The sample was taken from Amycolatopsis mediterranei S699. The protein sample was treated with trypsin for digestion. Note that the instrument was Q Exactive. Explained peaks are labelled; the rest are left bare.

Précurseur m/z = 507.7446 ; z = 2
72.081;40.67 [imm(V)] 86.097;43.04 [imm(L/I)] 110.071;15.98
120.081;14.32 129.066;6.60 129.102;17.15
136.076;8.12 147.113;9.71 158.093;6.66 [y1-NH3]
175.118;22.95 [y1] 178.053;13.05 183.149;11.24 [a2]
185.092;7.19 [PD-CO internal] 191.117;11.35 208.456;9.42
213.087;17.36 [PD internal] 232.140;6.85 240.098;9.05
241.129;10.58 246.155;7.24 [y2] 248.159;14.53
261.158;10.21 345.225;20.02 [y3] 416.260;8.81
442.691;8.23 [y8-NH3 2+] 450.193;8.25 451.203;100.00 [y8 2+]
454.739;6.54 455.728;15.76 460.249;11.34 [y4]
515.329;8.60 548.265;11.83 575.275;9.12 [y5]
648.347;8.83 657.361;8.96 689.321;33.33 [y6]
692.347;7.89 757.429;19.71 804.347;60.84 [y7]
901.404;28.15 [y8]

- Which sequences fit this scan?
  LPDNDDVAR (very high, 99%)

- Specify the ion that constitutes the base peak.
  m/z: 451.203 | Ion: y8 2+ | Description: the last 8 residues (PDNDDVAR), charge 2+